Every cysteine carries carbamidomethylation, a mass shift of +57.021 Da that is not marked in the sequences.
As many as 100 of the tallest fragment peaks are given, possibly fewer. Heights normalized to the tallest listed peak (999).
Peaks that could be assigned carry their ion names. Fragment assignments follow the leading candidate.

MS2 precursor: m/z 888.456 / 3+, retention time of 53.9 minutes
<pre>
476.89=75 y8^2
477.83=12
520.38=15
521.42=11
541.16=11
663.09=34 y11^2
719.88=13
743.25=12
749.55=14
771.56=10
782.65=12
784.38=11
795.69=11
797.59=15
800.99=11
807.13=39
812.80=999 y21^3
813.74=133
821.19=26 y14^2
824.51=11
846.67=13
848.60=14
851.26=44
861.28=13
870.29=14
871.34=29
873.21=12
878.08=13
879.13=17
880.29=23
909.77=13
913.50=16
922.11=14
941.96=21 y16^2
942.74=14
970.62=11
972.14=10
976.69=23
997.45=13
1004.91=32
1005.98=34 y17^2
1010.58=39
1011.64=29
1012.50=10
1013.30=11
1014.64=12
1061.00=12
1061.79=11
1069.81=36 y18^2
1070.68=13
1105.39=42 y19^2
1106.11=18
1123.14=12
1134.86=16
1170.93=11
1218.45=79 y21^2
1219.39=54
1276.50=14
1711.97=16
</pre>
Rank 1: LDPEAQQQLTTNPFQPGPEQLRR (probable, 90%)
Mods: none | Elemental formula: C115H183N35O38 | Intensity explained: 59% | From protein: Cell growth regulator with EF hand domain protein 1 (Cgref1, P97586) | Position in protein: 30-52 | Measured neutral mass: 2662.346 Da

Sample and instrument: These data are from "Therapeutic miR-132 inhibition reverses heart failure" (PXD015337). The sample analysed here came from Rattus norvegicus. Experimental condition: material: neonatal rat cardiomyocytes, membrane protein fraction. Proteins were proteolysed with trypsin. Source instrument: Orbitrap Fusion Lumos. Expect fragment mass errors of up to 0.5 m/z.